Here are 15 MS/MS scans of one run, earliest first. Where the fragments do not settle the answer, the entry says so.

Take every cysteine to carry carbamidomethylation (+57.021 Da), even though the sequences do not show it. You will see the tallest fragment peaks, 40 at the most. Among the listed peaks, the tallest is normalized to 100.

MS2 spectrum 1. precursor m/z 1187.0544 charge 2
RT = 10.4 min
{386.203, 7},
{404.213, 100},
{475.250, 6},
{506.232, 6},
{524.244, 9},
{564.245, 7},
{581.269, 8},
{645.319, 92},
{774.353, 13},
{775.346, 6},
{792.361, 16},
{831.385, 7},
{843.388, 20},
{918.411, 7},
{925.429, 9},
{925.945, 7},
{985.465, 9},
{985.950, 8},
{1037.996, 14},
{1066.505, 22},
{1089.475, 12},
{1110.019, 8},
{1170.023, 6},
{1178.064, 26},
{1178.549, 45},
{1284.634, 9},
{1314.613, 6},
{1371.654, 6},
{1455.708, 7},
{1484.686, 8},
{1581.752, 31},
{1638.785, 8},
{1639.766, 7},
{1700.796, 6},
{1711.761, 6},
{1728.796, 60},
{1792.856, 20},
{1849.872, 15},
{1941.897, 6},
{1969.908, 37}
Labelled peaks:
y4-H2O+ 386.20
y4+ 404.21
y5+ 475.25
b6-H2O+ 506.23
b6+ 524.24
b7-NH3+ 564.25
b7+ 581.27
y7+ 645.32
y8+ 774.35
b10-NH3+ 775.35
b10+ 792.36
y9+ 831.39
y10+ 918.41
y21++ 925.43
b23++ 985.47
y23++ 1038.00
y24++ 1066.51
y12+ 1089.48
y25++ 1110.02
p-H2O++ 1178.06
p-NH3++ 1178.55
b15+ 1284.63
y14+ 1314.61
y15+ 1371.65
b17+ 1455.71
y16+ 1484.69
y17+ 1581.75
y18+ 1638.79
a20+ 1700.80
b20-NH3+ 1711.76
b20+ 1728.80
y20+ 1792.86
y21+ 1849.87
a23+ 1941.90
b23+ 1969.91
Interpretation: GPSGPQGPGGPP[Oxidation]GPKGNSGEP[Oxidation]GAP[Oxidation]GSK
P(correct): 75%

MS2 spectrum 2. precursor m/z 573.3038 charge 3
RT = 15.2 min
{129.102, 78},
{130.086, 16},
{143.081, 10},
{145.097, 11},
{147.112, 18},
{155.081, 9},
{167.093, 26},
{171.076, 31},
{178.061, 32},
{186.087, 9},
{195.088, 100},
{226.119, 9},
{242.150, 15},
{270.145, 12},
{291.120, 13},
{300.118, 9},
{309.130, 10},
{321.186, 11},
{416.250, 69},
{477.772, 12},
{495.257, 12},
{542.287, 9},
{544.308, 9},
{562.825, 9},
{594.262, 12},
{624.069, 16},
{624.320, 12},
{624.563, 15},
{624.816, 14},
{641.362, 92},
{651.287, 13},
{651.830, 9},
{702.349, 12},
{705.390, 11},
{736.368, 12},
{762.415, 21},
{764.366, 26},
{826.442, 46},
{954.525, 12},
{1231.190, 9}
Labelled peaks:
y1-H2O+ 129.10
y1-NH3+ 130.09
int P[Oxidation]G-CO 143.08
y1+ 147.11
int PG 155.08
a2+ 167.09
int P[Oxidation]G 171.08
int GQ 186.09
b2+ 195.09
int QP 226.12
int P[Oxidation]GV 270.15
b3-H2O+ 291.12
b3+ 309.13
y7++ 321.19
y4+ 416.25
y10++ 477.77
int PGAP[Oxidation]GV 495.26
y6+ 544.31
y12++ 562.83
b6+ 594.26
y7+ 641.36
b7+ 651.29
b14++ 651.83
y15++ 705.39
a8+ 736.37
y16++ 762.42
b8+ 764.37
y9+ 826.44
Interpretation: GHNGLDGLKGQPGAP[Oxidation]GVK
P(correct): 70%

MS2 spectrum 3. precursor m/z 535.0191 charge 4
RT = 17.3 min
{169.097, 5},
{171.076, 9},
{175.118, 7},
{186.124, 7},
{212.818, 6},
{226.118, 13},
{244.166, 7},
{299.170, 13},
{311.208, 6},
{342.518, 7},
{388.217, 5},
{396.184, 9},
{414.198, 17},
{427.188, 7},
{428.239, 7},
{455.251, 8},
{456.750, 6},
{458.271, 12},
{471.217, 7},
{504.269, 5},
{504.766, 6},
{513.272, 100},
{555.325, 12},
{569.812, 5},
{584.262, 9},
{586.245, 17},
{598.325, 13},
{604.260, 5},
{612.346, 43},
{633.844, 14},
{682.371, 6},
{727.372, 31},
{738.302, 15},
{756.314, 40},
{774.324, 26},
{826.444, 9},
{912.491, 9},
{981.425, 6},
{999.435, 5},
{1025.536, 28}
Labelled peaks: none made
Interpretation: no reliable match

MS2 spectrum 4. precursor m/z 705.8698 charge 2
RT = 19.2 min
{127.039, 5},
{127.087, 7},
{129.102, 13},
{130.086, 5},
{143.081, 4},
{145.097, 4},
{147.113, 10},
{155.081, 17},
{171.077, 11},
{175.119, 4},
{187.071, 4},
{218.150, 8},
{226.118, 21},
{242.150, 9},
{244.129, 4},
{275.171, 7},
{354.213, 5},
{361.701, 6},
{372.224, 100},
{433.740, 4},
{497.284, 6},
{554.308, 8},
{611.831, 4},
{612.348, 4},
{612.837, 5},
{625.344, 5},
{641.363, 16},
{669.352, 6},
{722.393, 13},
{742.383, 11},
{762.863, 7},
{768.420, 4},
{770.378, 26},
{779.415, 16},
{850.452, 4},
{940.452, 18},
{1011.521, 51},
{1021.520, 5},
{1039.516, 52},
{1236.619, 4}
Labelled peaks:
int PG-CO 127.09
y1-H2O+ 129.10
y1-NH3+ 130.09
int P[Oxidation]G-CO 143.08
y1+ 147.11
int PG 155.08
int P[Oxidation]G 171.08
b2+ 187.07
y2+ 218.15
int PGA 226.12
int AGI 242.15
y3+ 275.17
y4-H2O+ 354.21
y4+ 372.22
y13++ 612.84
y7+ 641.36
a8+ 742.38
b8+ 770.38
b10+ 940.45
a11+ 1011.52
b11+ 1039.52
Interpretation: GERGEAGIP[Oxidation]GVPGAK
P(correct): 75%

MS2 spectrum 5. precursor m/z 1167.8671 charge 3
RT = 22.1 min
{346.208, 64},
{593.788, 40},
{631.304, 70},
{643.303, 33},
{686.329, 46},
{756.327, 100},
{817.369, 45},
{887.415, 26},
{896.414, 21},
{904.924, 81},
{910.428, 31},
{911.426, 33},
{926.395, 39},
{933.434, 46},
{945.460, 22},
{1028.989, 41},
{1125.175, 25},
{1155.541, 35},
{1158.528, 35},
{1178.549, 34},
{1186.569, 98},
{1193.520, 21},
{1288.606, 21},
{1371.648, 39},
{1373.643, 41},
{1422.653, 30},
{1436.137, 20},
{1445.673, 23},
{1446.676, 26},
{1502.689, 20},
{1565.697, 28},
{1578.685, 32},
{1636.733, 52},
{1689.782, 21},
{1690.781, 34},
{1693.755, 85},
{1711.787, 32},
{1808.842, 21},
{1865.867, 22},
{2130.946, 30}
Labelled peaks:
y4+ 346.21
y13++ 593.79
y7+ 631.30
y15++ 686.33
b8+ 756.33
y9+ 817.37
y20-NH3++ 896.41
y20++ 904.92
b10+ 926.40
y21++ 933.43
y10+ 945.46
y37+++ 1125.18
y13+ 1186.57
b13+ 1193.52
y29++ 1288.61
y15+ 1371.65
y31++ 1373.64
b32++ 1436.14
b17+ 1565.70
b35++ 1578.69
b18+ 1636.73
b19+ 1693.76
y19+ 1711.79
y20+ 1808.84
y21+ 1865.87
b24+ 2130.95
Interpretation: GAP[Oxidation]GDRGEP[Oxidation]GPP[Oxidation]GPAGFAGPPGADGQP[Oxidation]GAKGEP[Oxidation]GDAGAK
P(correct): 30%

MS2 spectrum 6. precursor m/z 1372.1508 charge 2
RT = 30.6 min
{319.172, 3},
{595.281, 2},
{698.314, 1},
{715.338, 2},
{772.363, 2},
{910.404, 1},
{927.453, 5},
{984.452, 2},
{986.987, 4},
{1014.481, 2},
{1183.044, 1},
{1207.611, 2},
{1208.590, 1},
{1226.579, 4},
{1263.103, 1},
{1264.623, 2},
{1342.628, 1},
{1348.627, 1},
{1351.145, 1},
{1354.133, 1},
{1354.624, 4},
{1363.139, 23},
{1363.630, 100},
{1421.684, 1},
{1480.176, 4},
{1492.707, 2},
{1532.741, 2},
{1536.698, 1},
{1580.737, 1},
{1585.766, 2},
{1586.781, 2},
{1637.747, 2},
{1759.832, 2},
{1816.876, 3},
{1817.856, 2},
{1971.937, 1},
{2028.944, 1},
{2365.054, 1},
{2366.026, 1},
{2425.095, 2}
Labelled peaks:
y3+ 319.17
y7-NH3+ 698.31
y7+ 715.34
y8+ 772.36
b10-NH3+ 910.40
b11+ 984.45
y21++ 986.99
y13+ 1207.61
y14+ 1264.62
b15+ 1348.63
p-H2O++ 1363.14
p-NH3++ 1363.63
y16+ 1492.71
y17-NH3+ 1532.74
b17+ 1536.70
y19+ 1759.83
y20+ 1816.88
b22+ 1971.94
b23+ 2028.94
b27+ 2425.10
Interpretation: QGPSGASGERGPP[Oxidation]GPMGPPGLAGPP[Oxidation]GESGR
P(correct): 35%

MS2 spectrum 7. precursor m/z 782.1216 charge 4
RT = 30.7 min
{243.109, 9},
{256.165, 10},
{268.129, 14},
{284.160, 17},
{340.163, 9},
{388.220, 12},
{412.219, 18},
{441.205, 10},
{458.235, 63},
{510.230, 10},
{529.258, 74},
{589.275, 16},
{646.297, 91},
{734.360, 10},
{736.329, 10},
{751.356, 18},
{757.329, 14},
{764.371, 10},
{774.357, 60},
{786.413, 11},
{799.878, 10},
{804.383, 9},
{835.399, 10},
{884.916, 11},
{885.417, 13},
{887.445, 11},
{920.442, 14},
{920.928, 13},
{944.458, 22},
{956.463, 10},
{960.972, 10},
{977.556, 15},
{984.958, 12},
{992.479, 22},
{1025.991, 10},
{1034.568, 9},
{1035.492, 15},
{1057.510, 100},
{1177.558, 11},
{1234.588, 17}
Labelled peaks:
b4+ 243.11
int GPP[Oxidation] 268.13
int P[Oxidation]GL 284.16
b5+ 340.16
int P[Oxidation]GLQ 412.22
y4-NH3+ 441.21
y4+ 458.24
b7+ 510.23
y10++ 529.26
y5+ 589.28
y6+ 646.30
b9+ 736.33
b19++ 751.36
y7-NH3+ 757.33
y16++ 764.37
y7+ 774.36
b20++ 799.88
y17-NH3++ 804.38
b22++ 884.92
b22++ M+1 885.42
y8+ 887.45
b23++ 920.44
y9+ 944.46
b26-H2O++ 1025.99
b13+ 1035.49
y10+ 1057.51
b15+ 1177.56
b16+ 1234.59
Interpretation: GGAGPP[Oxidation]GPEGGKGAAGPP[Oxidation]GPP[Oxidation]GAAGTP[Oxidation]GLQGMPGER
P(correct): 65%

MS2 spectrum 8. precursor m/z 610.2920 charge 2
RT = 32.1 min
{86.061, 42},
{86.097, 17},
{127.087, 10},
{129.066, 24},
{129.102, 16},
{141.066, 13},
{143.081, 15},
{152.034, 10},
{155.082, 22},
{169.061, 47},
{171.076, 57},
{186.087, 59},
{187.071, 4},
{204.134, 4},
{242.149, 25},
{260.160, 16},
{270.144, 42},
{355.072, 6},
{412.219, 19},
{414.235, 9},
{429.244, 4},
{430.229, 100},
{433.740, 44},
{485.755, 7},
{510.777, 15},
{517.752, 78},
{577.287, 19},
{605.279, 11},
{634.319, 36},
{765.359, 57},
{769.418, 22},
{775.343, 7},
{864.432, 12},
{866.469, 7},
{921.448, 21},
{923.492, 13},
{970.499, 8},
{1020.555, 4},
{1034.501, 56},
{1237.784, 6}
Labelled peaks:
y1-H2O+ 129.10
int P[Oxidation]G-CO 143.08
b2-NH3+ 169.06
int P[Oxidation]G 171.08
b2+ 186.09
y2-H2O+ 242.15
y2+ 260.16
int P[Oxidation]GV 270.14
y4-H2O+ 412.22
y4+ 430.23
y10++ 517.75
y6+ 634.32
y7+ 765.36
y8+ 864.43
y9+ 921.45
y10+ 1034.50
Interpretation: GQP[Oxidation]GVMGFP[Oxidation]GP[Oxidation]K
P(correct): 75%

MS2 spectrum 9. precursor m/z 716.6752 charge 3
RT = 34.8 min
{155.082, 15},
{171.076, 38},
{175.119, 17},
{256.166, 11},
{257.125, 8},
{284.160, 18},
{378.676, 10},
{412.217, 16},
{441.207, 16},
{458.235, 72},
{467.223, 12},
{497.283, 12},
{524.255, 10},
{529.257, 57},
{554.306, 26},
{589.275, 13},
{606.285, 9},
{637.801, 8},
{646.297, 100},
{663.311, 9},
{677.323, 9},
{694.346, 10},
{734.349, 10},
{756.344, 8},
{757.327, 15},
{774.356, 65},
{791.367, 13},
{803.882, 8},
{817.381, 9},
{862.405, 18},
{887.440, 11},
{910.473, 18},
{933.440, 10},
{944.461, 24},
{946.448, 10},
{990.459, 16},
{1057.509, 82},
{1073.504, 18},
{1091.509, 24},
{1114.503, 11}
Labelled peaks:
int GP 155.08
int P[Oxidation]G 171.08
y1+ 175.12
b4+ 257.13
int P[Oxidation]GL 284.16
y7-H2O++ 378.68
int P[Oxidation]GLQ 412.22
y4-NH3+ 441.21
y4+ 458.24
b6+ 467.22
y10++ 529.26
y5+ 589.28
y6+ 646.30
b9+ 734.35
y7-H2O+ 756.34
y7-NH3+ 757.33
y7+ 774.36
b10+ 791.37
y17-H2O++ 803.88
b11+ 862.41
y8+ 887.44
b12+ 933.44
y9+ 944.46
y20++ 946.45
b13+ 990.46
y10+ 1057.51
b14-H2O+ 1073.50
b14+ 1091.51
Interpretation: GAAGPP[Oxidation]GPP[Oxidation]GAAGTP[Oxidation]GLQGMPGER
P(correct): 60%

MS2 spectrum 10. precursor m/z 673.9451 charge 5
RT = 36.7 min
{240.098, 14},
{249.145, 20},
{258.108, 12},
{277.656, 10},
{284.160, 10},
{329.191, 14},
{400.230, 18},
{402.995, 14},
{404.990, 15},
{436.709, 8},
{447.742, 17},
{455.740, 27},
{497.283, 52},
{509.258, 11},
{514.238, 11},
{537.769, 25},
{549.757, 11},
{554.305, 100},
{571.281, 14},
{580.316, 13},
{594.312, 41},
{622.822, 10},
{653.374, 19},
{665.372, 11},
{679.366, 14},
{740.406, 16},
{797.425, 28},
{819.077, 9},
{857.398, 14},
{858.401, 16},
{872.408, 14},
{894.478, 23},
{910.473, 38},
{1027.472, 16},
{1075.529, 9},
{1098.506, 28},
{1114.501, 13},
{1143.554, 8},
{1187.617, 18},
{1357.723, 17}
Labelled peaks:
int P[Oxidation]GS-H2O 240.10
y5++ 249.15
int P[Oxidation]GS 258.11
y6++ 277.66
b3+ 284.16
y3+ 329.19
y4+ 400.23
y10++ 455.74
y5+ 497.28
y6+ 554.31
y7+ 653.37
y8+ 740.41
y9+ 797.43
y10+ 910.47
Interpretation: GLP[Oxidation]GLKGHNGLQGLPGIAGHHGDQGAP[Oxidation]GSVGPAGPR
P(correct): 25%
Not ruled out: GLPGLKGHNGLQGLP[Oxidation]GIAGHHGDQGAP[Oxidation]GSVGPAGPR (5%)

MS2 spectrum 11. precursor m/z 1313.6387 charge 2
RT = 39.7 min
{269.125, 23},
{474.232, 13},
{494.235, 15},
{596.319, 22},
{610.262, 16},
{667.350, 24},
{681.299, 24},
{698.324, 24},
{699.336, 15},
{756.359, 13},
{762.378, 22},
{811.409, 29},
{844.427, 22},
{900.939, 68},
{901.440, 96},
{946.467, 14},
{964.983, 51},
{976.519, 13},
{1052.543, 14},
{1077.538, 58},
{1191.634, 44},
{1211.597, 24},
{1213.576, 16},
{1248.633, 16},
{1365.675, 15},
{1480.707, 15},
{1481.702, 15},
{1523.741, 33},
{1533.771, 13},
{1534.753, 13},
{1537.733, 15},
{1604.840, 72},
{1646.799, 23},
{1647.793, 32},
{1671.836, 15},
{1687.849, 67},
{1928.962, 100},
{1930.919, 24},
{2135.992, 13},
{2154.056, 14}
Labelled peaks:
int PGN 269.13
int PGNPGA 494.24
b7-NH3+ 610.26
y7+ 667.35
b8-NH3+ 681.30
b8+ 698.32
y9+ 811.41
y19++ 844.43
y22++ 964.98
y12+ 1052.54
y25++ 1077.54
y28++ 1211.60
y15+ 1365.68
y17+ 1533.77
y19+ 1687.85
y22+ 1928.96
y25+ 2154.06
Interpretation: GFPGNPGAPGSPGPAGQQGAIGSP[Oxidation]GPAGPR
P(correct): 35%

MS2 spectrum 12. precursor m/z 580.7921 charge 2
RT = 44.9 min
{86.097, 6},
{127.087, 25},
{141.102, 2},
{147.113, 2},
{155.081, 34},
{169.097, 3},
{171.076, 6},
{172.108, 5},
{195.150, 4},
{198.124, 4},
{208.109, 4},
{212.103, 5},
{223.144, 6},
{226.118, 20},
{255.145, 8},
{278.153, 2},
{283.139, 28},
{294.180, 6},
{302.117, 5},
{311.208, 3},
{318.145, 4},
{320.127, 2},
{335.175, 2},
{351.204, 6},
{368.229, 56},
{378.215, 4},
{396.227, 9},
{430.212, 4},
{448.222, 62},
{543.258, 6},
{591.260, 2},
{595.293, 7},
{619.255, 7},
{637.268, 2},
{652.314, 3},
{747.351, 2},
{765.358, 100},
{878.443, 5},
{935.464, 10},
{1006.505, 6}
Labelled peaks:
imm. L/I 86.10
a2+ 127.09
int PA-CO 141.10
y1+ 147.11
b2+ 155.08
int PA 169.10
int P[Oxidation]G 171.08
a3+ 198.12
b3-H2O+ 208.11
b3+ 226.12
a4+ 255.15
y2+ 278.15
b4+ 283.14
int P[Oxidation]GM 302.12
y3-NH3+ 318.15
y3+ 335.18
a5+ 368.23
b5-H2O+ 378.22
b5+ 396.23
y4-H2O+ 430.21
y4+ 448.22
y5+ 595.29
int P[Oxidation]GFP[Oxidation]GM 619.26
y6+ 652.31
y7+ 765.36
y8+ 878.44
y9+ 935.46
y10+ 1006.51
Interpretation: GPAGIP[Oxidation]GFP[Oxidation]GMK
P(correct): 90%

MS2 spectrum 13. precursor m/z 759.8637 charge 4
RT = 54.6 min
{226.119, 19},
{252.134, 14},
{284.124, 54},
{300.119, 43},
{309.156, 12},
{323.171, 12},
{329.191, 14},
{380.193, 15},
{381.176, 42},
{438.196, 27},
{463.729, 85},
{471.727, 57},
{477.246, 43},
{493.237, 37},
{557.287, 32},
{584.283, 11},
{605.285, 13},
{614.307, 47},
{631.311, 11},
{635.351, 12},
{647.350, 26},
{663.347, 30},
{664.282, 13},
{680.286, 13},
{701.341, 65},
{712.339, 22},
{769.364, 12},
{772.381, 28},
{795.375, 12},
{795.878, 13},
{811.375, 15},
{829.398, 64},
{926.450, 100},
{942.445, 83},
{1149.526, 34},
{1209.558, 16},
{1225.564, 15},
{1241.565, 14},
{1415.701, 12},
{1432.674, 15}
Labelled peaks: none made
Interpretation: no reliable match

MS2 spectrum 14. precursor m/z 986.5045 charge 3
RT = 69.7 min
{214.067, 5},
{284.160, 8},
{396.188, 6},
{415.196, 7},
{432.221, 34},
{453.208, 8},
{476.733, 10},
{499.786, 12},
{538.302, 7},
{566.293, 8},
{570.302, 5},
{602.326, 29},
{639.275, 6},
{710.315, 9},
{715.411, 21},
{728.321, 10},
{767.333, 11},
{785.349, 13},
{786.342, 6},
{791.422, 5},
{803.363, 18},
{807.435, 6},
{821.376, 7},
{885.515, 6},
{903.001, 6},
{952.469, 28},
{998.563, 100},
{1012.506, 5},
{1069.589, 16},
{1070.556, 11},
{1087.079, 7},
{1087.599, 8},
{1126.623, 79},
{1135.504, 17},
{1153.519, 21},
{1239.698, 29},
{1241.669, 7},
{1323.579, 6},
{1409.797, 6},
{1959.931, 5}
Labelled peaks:
int P[Oxidation]GI 284.16
int P[Oxidation]GPQ 396.19
y4-NH3+ 415.20
y4+ 432.22
int P[Oxidation]GPQG 453.21
y10++ 499.79
int P[Oxidation]GPQGL 566.29
y6+ 602.33
b8-H2O+ 639.28
b9-H2O+ 710.32
y7+ 715.41
b9+ 728.32
b10-H2O+ 767.33
b10+ 785.35
y9+ 885.52
y19++ 903.00
y10+ 998.56
y23++ 1087.08
y12+ 1126.62
b14-H2O+ 1135.50
b14+ 1153.52
y13+ 1239.70
b16+ 1323.58
b23+ 1959.93
Interpretation: GPSGEAGTAGPP[Oxidation]GTP[Oxidation]GPQGLLGAP[Oxidation]GILGLP[Oxidation]GSR
P(correct): 35%

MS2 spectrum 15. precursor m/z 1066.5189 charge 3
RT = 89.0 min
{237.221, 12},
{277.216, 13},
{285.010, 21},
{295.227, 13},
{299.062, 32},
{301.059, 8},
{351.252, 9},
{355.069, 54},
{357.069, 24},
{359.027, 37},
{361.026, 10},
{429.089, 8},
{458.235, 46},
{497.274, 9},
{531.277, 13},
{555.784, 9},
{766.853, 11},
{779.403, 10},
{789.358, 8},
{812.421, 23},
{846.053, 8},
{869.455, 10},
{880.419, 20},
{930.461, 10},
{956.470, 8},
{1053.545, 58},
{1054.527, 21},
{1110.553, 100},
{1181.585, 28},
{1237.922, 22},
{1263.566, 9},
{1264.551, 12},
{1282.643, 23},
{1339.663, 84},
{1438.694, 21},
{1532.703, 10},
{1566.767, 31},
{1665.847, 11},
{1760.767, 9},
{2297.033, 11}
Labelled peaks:
y4+ 458.24
int P[Oxidation]GVVGA 497.27
y12++ 555.78
b17++ 766.85
y8+ 812.42
y9+ 869.46
b20++ 880.42
y10+ 956.47
y11+ 1053.55
y12+ 1110.55
y13+ 1181.59
b14+ 1263.57
y14+ 1282.64
y15+ 1339.66
b34-H2O++ 1438.69
b17+ 1532.70
y18+ 1566.77
y19+ 1665.85
Interpretation: GPSGPP[Oxidation]GPDGNKGEP[Oxidation]GVVGAVGTAGPSGPSGLPGER
P(correct): 30%

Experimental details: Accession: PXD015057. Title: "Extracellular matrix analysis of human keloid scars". The origin of the sample is Homo sapiens. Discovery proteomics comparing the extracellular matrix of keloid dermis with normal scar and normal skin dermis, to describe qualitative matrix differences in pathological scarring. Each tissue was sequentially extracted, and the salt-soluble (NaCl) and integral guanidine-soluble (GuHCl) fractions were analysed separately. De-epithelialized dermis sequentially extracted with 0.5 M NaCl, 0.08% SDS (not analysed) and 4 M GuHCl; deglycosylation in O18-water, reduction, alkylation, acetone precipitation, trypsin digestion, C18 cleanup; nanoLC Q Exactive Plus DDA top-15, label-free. For digestion, trypsin was used.